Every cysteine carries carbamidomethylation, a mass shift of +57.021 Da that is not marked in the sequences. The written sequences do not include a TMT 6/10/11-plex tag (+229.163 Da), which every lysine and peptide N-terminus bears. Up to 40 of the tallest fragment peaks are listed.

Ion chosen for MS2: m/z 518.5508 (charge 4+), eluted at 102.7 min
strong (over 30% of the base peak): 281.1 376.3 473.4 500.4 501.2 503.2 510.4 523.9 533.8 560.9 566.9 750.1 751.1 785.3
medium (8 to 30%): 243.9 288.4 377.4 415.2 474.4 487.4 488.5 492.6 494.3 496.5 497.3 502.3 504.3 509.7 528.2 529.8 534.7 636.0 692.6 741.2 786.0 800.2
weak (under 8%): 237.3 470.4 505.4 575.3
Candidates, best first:
1. GLATSLQNDLQEVPK (90%)
Elemental formula: C85[13C]8H157N21[15N]2O29 | Precursor mass error: +0.7 ppm | Bonds covered: 4 of 14 | Protein match: Spartin (SPART, Q8N0X7) | Location: 98-112 | Protein's organism: Homo sapiens | Neutral mass: 2070.174 Da | Residues whose order the peaks leave open: G1-N8, D9-L10, Q11-V13
Fragment assignments: y2++ = 237.3 | y1 = 376.3 | y1 13C = 377.4 | y5++ = 415.2 | y2 = 473.4 | y2 13C = 474.4 | y7++ = 529.8 | y11++ or b12++ = 750.1 | b13++ = 800.2

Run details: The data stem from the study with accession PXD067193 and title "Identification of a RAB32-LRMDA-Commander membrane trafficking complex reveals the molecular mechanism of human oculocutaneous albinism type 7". Derived from Homo sapiens. Peptides were generated by digestion with trypsin. The fragmentation method was CID. Expect fragment mass errors of up to 0.5 m/z.